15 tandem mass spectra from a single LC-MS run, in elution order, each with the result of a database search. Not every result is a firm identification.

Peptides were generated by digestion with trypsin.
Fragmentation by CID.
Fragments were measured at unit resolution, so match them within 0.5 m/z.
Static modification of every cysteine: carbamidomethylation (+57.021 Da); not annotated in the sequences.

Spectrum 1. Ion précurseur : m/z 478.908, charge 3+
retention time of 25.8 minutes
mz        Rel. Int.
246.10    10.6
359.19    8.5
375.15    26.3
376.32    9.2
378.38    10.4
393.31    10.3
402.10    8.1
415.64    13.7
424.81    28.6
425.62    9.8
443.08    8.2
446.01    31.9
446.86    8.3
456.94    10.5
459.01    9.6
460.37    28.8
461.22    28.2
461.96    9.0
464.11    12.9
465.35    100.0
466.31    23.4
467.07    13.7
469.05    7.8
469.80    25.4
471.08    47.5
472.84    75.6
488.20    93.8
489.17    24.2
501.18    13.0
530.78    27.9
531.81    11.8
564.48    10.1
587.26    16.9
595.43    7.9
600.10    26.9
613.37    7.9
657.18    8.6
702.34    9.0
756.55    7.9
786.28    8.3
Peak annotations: 246.10 y2 +AR | 375.15 y3 +E | 488.20 y4 +L | 587.26 y5 +V | 402.10 y7(2+) +ES | 446.01 b4 | 424.81 b8(2+) | 530.78 b10(2+) +VL | 595.43 b11(2+) +E | 786.28 y7-NH3 | 415.64 b8-H2O(2+) | 465.35 b9-H2O(2+) | 472.84 parent-H2O(3+) | 376.32 y3+i | 446.86 b4+i | 489.17 y4+i
Assignment: KTDTGEESVLEAR (99%)
Mods: none
Measured neutral mass: 1433.702 Da

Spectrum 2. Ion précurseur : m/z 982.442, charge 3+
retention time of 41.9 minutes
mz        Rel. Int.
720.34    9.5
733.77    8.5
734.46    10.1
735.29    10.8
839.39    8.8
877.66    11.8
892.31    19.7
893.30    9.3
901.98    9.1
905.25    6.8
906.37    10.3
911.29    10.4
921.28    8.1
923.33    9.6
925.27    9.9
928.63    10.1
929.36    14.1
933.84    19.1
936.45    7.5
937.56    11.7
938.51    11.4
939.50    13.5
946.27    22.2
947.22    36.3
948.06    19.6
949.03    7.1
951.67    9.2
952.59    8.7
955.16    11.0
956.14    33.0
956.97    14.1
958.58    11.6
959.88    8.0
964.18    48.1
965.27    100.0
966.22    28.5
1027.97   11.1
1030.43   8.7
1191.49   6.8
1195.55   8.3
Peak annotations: 720.34 y6 | 892.31 y8 +GD | 733.77 y13(2+) | 893.30 y8+i
Assignment: EWLESQGHHYIVTDDKDGDDSELEK (90%)
Mods: none
Measured neutral mass: 2944.304 Da

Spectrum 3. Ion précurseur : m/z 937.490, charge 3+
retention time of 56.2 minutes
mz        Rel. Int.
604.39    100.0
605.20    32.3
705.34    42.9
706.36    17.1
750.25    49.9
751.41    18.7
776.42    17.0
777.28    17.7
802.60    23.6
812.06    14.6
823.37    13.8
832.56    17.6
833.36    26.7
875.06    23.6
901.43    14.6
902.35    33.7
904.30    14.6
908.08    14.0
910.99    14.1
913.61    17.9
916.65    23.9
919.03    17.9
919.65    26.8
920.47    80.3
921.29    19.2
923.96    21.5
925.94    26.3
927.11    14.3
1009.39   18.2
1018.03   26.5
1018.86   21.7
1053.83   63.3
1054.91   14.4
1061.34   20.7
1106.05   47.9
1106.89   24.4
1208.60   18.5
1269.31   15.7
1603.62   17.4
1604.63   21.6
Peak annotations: 604.39 y11(2+) | 833.36 y16(2+) | 1018.03 y20(2+) | 1053.83 y21(2+) +A | 705.34 b7 | 776.42 b8 +A | 1603.62 b17 | 802.60 b17(2+) | 750.25 b16-H2O(2+) or b16-NH3(2+) | 706.36 b7+i | 1604.63 b17+i
Assignment: [Gln->pyro-Glu]-QVKPVAVAPDGTPASDSPPSPIEAQIQK (60%)
Measured neutral mass: 2809.448 Da

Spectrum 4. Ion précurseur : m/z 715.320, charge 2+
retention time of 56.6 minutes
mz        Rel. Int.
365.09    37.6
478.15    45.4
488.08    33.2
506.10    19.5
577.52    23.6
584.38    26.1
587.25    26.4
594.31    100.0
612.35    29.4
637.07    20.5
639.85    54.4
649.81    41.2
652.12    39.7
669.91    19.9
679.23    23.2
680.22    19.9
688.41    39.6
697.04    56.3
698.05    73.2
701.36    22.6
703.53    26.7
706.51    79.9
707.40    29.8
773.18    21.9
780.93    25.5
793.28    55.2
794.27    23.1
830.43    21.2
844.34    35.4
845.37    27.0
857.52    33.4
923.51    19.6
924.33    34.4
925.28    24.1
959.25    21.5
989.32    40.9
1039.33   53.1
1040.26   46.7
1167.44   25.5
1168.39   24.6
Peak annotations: 365.09 y3 +MSK | 478.15 y4 +I | 793.28 y7 +SEV | 924.33 y8 +M | 1039.33 y9 +D | 1167.44 y11 +GA | 584.38 y11(2+) | 506.10 b5 | 637.07 b6 +M | 488.08 b5-H2O | 706.51 parent-H2O(2+) | 794.27 y7+i | 925.28 y8+i
Assignment: FDGADMSEVIMSK (99%)
Mods: none
Measured neutral mass: 1428.625 Da

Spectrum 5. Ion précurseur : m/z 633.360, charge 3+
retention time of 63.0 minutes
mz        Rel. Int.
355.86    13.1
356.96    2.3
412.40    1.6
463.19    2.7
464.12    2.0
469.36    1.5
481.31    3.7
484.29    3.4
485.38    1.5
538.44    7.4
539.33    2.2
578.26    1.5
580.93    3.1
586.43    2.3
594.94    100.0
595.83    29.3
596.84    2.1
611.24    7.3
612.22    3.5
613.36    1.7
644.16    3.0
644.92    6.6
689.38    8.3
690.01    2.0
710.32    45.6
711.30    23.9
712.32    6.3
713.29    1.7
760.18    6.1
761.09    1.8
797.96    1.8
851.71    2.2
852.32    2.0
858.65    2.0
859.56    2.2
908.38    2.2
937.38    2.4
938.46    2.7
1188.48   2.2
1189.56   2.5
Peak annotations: 484.29 y4 | 710.32 y6 +PE | 355.86 y6(2+) | 937.38 y8 +NI | 644.16 y12(2+) | 611.24 b5 | 481.31 b9(2+) | 538.44 b10(2+) +N | 1188.48 b11 +I | 594.94 b11(2+) | 485.38 y4+i | 612.22 b5+i | 711.30 y6+i
Assignment: NHLFVPGPVNIPEPVIR (90%)
Mods: none
Measured neutral mass: 1897.058 Da

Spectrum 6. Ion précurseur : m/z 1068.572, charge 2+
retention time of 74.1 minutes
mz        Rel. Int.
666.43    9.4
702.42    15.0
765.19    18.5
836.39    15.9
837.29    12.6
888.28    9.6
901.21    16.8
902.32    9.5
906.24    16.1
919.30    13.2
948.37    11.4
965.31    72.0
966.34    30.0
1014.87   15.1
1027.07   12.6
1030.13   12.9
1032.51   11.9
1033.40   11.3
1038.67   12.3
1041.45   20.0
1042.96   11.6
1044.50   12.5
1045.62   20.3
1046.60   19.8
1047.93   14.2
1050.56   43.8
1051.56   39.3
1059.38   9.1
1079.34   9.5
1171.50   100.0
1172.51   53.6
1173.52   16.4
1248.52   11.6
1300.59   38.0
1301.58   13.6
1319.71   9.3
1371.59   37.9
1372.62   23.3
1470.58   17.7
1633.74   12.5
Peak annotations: 702.42 y6 | 888.28 y8 +AD | 1171.50 y11 +PSV | 1300.59 y12 +E | 1371.59 y13 +A | 1470.58 y14 +V | 1633.74 y15 +Y | 765.19 b6 | 836.39 b7 +A | 965.31 b8 +E | 1248.52 b11 +PSV | 948.37 b8-NH3 | 1059.38 parent-H2O(2+) | 966.34 b8+i | 1172.51 y11+i | 1301.58 y12+i | 1372.62 y13+i
Assignment: FQQVYVAEPSVADTISILR (90%)
Mods: none
Measured neutral mass: 2135.129 Da

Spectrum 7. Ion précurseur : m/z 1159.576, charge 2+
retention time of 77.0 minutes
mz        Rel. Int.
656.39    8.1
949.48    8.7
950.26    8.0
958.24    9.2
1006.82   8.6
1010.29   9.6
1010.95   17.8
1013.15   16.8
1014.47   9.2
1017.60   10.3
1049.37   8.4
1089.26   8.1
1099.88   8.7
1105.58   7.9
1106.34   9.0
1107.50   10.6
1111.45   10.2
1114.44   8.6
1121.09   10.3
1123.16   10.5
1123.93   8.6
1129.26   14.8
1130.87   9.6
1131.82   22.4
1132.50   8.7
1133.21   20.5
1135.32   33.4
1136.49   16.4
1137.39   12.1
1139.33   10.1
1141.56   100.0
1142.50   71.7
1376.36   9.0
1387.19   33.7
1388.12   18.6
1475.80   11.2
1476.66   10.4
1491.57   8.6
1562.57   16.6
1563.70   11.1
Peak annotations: 949.48 y8 | 1135.32 y10 +SV | 1491.57 y13 +DQL | 1562.57 y14 +A | 1136.49 y10+i | 1563.70 y14+i
Assignment: LAGGCPSIADQLSVDAFLEQAR (90%)
Mods: only the fixed ones
Measured neutral mass: 2317.137 Da

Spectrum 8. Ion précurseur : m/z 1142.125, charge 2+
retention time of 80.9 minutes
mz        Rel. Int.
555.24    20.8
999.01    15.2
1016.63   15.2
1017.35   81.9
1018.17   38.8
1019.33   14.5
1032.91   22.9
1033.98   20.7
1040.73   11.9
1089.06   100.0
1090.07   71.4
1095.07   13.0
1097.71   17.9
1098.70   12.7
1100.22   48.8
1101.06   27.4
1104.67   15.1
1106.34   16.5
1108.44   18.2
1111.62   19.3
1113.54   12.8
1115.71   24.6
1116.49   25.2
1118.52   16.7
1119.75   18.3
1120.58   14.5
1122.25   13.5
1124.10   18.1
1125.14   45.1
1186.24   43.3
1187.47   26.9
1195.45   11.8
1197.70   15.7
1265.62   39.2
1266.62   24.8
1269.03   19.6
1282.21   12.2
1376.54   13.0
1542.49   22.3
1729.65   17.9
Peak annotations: 555.24 y5 | 1265.62 y13 | 1266.62 y13+i
Assignment: LVNCFVDGIGGEGVVLVLPTPK (50%) / DLDETFEVFVAFVKRIQVK (10%)
Different peptides fit this precursor.
Measured neutral mass: 2282.235 Da

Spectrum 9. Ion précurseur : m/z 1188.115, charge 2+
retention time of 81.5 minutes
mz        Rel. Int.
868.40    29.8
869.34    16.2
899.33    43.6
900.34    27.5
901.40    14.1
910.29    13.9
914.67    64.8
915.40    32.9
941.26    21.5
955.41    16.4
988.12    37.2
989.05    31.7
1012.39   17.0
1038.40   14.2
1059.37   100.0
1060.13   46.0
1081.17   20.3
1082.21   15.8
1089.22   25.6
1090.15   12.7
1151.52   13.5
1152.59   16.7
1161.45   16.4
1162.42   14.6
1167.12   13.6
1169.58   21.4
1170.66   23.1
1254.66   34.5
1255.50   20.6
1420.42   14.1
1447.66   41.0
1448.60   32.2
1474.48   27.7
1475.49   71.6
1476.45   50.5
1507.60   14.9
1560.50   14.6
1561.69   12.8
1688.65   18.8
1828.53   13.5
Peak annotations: 868.40 y8 | 955.41 y9 +S | 1012.39 y10 +G | 1447.66 y14 | 1560.50 y15 +I | 1688.65 y17 +GA | 1152.59 y23(2+) | 1420.42 b15 | 1507.60 b16 +S | 910.29 b10-H2O | 1038.40 b12-H2O | 869.34 y8+i | 1448.60 y14+i | 1561.69 y15+i
Assignment: ALCGLTAGAIGACFGSPADLALIR (90%)
Mods: only the fixed ones
Measured neutral mass: 2374.215 Da

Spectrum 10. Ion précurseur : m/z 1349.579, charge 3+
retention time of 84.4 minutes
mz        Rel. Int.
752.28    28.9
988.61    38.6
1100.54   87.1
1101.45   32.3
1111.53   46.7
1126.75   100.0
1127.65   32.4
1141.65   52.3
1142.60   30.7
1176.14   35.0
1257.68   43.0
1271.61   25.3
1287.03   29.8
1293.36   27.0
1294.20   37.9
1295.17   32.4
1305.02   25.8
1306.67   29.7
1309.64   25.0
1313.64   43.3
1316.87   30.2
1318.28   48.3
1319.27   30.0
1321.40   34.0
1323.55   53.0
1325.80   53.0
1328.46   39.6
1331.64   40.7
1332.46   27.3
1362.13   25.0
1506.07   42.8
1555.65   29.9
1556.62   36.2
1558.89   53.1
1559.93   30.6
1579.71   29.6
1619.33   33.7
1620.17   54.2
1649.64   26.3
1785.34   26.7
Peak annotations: 752.28 y6 | 1111.53 y9 +EDD | 988.61 y17(2+) | 1176.14 y20(2+) +EFV | 1257.68 y21(2+) +Y | 1293.36 y22(2+) +A | 1506.07 y25(2+) +M[Oxidation]DY | 1619.33 y28(2+) +GGL | 1785.34 y31(2+) +GCD | 1309.64 y11-H2O | 1271.61 y33(3+) or a12
Assignment: SFNEGCDGGLM[Oxidation]DYAYEFVVQNHGIDTEDDYPFLGR (90%)
Mods: oxidation on M11
Measured neutral mass: 4045.715 Da

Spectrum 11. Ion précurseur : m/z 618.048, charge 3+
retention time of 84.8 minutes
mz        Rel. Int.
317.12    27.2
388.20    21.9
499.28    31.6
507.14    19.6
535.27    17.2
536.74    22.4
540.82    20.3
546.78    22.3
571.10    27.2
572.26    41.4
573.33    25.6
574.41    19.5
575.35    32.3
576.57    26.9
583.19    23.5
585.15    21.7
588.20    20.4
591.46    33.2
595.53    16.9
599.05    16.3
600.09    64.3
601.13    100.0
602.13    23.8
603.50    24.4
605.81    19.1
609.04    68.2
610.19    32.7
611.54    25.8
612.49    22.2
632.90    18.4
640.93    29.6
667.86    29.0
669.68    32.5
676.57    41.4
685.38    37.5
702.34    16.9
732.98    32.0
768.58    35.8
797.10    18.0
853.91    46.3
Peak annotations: 317.12 y3 +GLK | 388.20 y4 +A | 572.26 y6 +AL | 685.38 y7 +L | 640.93 b12(2+) | 676.57 b13(2+) +A | 732.98 b14(2+) +L | 768.58 b15(2+) +A | 853.91 b17(2+) +GL | 797.10 b16(2+) or y16-H2O(2+)
Assignment: KLNEGIVQATLLALAGLK (45%) / KLNEGLVQATLLALAGLK (45%)
These differ only by I and L, which have the same mass.
Measured neutral mass: 1851.122 Da

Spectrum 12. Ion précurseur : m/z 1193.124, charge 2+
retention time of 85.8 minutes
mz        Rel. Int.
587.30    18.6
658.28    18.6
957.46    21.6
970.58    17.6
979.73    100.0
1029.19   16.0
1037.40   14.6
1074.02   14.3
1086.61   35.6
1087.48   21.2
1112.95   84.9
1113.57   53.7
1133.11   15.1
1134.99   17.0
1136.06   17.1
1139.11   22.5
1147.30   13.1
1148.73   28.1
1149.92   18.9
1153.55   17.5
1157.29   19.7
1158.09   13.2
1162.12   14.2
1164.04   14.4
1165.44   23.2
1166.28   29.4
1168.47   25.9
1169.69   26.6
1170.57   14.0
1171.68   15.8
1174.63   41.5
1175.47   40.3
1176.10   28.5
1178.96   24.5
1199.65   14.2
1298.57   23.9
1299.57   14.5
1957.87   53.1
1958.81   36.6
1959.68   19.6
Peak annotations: 587.30 y6 | 658.28 y7 +A | 957.46 y10 +DAL | 1086.61 y11 +E | 1199.65 y12 +I | 1298.57 y13 +V | 1957.87 y19 | 979.73 y19(2+) | 1029.19 y20(2+) +V | 1087.48 b10 | 970.58 y19-H2O(2+) | 1168.47 b11-H2O | 1958.81 y19+i
Assignment: TLNVPSSECVVIEDALAGLQAAK (90%)
Mods: only the fixed ones
Measured neutral mass: 2384.233 Da

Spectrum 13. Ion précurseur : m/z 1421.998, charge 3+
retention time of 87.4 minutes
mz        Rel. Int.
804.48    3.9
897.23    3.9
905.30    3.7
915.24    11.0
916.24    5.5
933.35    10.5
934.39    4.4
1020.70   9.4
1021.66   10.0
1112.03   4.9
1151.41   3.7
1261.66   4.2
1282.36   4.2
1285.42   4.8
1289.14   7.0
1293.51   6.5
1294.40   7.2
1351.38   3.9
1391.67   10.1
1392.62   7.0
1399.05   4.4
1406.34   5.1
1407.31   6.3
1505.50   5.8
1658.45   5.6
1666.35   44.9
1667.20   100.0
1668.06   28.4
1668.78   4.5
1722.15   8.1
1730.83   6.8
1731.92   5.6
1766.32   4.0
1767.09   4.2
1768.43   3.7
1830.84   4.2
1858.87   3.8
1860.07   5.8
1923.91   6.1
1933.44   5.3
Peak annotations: 905.30 y7 | 1293.51 y10 +CLD | 1406.34 y11 +I | 1666.35 y30(2+) | 1730.83 y31(2+) +E | 1766.32 y32(2+) +A | 1858.87 y35(2+) +GGA | 804.48 b9 | 933.35 b10 +E | 915.24 b10-H2O | 1020.70 y17(2+) or y8 | 1722.15 y31-NH3(2+) or y31-H2O(2+) | 916.24 b10-H2O+i | 934.39 b10+i
Assignment: LTSVFGGAAEPPQGGNPDSNTLISDMTTVICLDDYHSLDR (90%)
Mods: only the fixed ones
Measured neutral mass: 4262.972 Da

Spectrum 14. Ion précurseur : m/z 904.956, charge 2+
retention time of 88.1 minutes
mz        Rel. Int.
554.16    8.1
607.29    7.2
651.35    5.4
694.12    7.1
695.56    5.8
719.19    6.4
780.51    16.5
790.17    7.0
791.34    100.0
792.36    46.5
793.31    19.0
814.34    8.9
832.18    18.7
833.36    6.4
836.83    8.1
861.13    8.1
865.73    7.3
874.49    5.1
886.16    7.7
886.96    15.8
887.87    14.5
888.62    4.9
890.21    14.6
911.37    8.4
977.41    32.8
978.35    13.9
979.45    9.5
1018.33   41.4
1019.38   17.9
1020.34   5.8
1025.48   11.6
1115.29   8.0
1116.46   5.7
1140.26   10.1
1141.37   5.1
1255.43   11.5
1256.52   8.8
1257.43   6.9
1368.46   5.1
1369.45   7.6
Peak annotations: 607.29 y5 | 694.12 y6 +S | 791.34 y7 +P | 977.41 y8 +W | 1140.26 y9 +Y | 1255.43 y10 +D | 1368.46 y11 +L | 554.16 b5 | 832.18 b7 +DY | 1018.33 b8 +W | 1115.29 b9 +P | 651.35 b6-H2O | 814.34 b7-H2O | 792.36 y7+i | 833.36 b7+i | 978.35 y8+i | 1019.38 b8+i | 1116.46 b9+i | 1141.37 y9+i | 1256.52 y10+i
Assignment: EVVLLDYWPSPFGMR (99%)
Mods: none
Measured neutral mass: 1807.897 Da

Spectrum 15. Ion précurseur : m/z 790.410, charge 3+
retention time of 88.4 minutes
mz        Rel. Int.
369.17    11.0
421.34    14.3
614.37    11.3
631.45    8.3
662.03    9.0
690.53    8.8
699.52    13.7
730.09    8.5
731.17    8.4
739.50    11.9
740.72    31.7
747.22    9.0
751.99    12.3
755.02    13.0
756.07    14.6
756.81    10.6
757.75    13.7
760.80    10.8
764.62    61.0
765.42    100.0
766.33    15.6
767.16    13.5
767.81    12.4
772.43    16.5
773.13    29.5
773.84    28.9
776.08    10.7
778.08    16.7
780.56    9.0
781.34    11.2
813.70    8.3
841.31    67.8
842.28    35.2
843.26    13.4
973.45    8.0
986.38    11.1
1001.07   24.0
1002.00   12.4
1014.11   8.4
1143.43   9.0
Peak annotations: 369.17 y3 +PPR | 631.45 y5 +FD | 841.31 y7 +PL | 421.34 y7(2+) | 699.52 b13(2+) | 764.62 b14(2+) +M | 813.70 b15(2+) +P | 1001.07 b18(2+) +LFD | 690.53 b13-H2O(2+) | 756.07 b14-H2O(2+) | 614.37 b11(2+) or y5-NH3 | 842.28 y7+i
Assignment: KESPGGPWQFIGLMPLFDPPR (90%)
Mods: none
Measured neutral mass: 2368.208 Da